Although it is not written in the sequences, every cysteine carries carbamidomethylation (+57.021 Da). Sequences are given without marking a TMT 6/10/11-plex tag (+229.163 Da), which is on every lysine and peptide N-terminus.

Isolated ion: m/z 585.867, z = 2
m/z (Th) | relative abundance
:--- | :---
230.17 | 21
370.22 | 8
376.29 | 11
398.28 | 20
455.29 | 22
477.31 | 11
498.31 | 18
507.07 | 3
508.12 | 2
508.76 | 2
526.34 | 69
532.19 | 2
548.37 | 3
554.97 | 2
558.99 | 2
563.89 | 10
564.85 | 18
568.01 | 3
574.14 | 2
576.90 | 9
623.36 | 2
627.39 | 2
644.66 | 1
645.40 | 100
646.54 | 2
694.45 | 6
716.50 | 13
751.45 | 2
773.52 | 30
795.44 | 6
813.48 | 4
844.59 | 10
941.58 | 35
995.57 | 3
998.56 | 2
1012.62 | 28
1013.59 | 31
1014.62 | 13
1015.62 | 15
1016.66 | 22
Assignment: PAGAPATK (prob. 0.90); alternatively QAPAPTK (prob. 0.05)
Modified residues: only the fixed ones
Elemental formula: C47[13C]8H93N11[15N]2O14
Calculated mass: 1169.7174 Da
Bonds covered: 7 of 7
Neutral mass: 1169.719 Da
Matched peaks for the first candidate:
m/z 370.22: a(2)
m/z 376.29: y(1)
m/z 398.28: b(2)
m/z 455.29: b(3)
m/z 477.31: y(2)
m/z 498.31: a(4)
m/z 526.34: b(4)
m/z 548.37: y(3)
m/z 576.90: p-H2O²⁺
m/z 623.36: b(5)
m/z 627.39: y(4)-H2O
m/z 645.40: y(4)
m/z 646.54: y(4)+i
m/z 694.45: b(6)
m/z 716.50: y(5)
m/z 773.52: y(6)
m/z 795.44: b(7)
m/z 844.59: y(7)

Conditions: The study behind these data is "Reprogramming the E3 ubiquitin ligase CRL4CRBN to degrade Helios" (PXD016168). The sample was taken from Homo sapiens. Experimental condition: run type: fraction series; strain: Jurkat; material: cells; health: T-cell acute lymphoblastic leukemia cell line; time: 4 hours; tmt channels: vehicle (DMSO) x3, ALV1 1 µM, ALV2 1 µM; fraction: 7. Proteins were proteolysed with trypsin. Spectra were recorded on Orbitrap Fusion Lumos using CID fragmentation. Fragment masses are of low resolution, good to about 0.5 m/z.